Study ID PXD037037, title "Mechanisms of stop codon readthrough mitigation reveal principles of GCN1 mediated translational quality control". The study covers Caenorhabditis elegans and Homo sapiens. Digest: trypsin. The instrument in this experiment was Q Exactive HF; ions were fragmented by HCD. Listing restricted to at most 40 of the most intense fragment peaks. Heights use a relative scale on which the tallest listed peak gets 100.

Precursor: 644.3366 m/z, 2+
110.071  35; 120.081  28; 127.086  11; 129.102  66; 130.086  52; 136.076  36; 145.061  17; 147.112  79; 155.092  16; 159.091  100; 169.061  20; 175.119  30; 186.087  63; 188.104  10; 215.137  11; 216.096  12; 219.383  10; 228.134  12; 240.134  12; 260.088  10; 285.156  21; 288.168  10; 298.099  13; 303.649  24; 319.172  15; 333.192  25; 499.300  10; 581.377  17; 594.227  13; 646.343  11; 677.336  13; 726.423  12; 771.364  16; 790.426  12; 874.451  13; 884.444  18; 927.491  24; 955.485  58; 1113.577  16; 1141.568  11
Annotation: 129.102 -> y(1)-H2O, 130.086 -> y(1)-NH3, 147.112 -> y(1), 159.091 -> imm. W, 333.192 -> y(2), 499.300 -> y(4)-H2O, 771.364 -> b(6), 884.444 -> b(7), 927.491 -> a(8), 955.485 -> b(8), 1141.568 -> b(9)
Best match: IQERDELAWK - 90%
Modifications: none | Chemical formula: C57H90N16O18 | Monoisotopic mass: 1286.6619 Da | Share of listed intensity explained: 47% | Bond coverage: 4 of 9 | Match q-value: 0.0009 | Protein: Alpha-2-macroglobulin receptor-associated protein (LRPAP1, P30533) | Position in protein: 85-94 | Observed mass: 1286.659 Da